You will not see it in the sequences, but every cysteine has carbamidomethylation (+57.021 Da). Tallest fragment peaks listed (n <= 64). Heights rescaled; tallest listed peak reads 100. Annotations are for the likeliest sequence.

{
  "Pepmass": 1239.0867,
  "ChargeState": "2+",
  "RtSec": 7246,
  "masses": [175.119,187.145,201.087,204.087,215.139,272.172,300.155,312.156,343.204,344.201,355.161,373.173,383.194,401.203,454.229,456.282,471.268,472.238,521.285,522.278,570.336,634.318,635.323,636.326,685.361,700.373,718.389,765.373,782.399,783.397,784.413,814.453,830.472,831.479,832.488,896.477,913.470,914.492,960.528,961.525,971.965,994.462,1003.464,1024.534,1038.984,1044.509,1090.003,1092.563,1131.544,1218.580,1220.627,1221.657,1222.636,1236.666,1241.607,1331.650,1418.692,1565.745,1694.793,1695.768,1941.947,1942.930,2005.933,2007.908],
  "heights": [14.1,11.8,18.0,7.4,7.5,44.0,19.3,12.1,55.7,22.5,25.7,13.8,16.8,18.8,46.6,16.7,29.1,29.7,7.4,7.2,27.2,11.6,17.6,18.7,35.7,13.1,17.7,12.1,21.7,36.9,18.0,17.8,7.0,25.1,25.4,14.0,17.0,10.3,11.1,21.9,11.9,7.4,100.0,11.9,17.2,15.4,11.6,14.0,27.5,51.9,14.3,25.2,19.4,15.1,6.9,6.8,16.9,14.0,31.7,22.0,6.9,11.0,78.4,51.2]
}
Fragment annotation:
1003.46	y18 2+
2005.93	y18
1218.58	y11
454.23	b5-H2O
272.17	y2
783.40	b8
685.36	y6
472.24	b5
471.27	y4
1131.54	y10
570.34	y5
300.16	b3
401.20	b4
201.09	b2
1038.98	y19 2+
913.47	y8
1418.69	y13
383.19	b4-H2O
1044.51	y9
175.12	y1
1565.75	y14
312.16	int(PDV)
765.37	b8-H2O
994.46	y18-H2O 2+
1331.65	y12
Proposed peptides:
1) AEVTAPDVEM(ox)SLSSMEVDVQAPR | almost certain
Mods: oxidation on M10
Molecular formula: C102H169N27O40S2
Monoisotopic mass: 2476.1462 Da
Precursor mass error: +5.1 ppm
Matched intensity: 51%
From protein: Protein AHNAK2 (AHNAK2, Q8IVF2)
Residues: 2600-2622
Species: Homo sapiens
Neutral mass: 2476.159 Da
Order not shown by the fragments: A1-E2, P6-V8, E16-V17, Q20-A21

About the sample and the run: Organism of origin: Homo sapiens. Recorded for this sample: material: glioblastoma cell line cells. MS/MS fragmentation: HCD.